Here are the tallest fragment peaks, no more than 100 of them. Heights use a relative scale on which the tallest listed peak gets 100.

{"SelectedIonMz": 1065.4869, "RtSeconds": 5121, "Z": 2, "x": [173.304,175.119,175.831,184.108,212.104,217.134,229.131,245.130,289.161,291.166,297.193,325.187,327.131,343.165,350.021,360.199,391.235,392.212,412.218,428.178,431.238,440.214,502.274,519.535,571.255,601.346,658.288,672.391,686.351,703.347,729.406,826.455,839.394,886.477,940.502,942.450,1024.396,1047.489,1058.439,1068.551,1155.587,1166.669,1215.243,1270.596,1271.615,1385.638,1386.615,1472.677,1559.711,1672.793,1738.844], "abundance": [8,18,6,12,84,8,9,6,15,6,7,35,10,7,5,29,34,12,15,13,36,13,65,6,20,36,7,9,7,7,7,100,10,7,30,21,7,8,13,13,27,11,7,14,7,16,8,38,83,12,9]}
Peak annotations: 175.119 -> y1 +R | 289.161 -> y2 +N | 360.199 -> y3 +A | 431.238 -> y4 +A | 502.274 -> y5 +A | 601.346 -> y6 +V | 672.391 -> y7 +A | 729.406 -> y8 +G | 826.455 -> y9 +P | 940.502 -> y10 +N | 1068.551 -> y11 +Q | 1155.587 -> y12 +S | 1385.638 -> y14 +DD | 1472.677 -> y15 +S | 1559.711 -> y16 +S | 1672.793 -> y17 +L | 942.450 -> y19++ +PN | 571.255 -> b5 | 658.288 -> b6 +S | 184.108 -> PN-CO internal | 212.104 -> PN internal | 325.187 -> PNL internal | 327.131 -> DPN internal | 412.218 -> PNLS internal | 440.214 -> DPNL internal
Rank 1: MDPNLSSDDSQNPGAVAAANR (confidence 99%)
Chemical formula: C84H136N28O35S; Theoretical neutral mass: 2128.9444 Da; Precursor error: +7.0 ppm; Matched intensity: 76%; Bond coverage: 17 of 20; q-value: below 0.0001; Stretches of unproven order: M1-D2, P3-N4

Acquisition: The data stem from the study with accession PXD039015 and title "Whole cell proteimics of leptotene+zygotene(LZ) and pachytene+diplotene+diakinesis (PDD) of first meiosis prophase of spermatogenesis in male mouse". The material is from Mus musculus. Protein digestion was performed with trypsin. The peptide ions were fragmented by HCD; the mass spectrometer was Q Exactive Plus.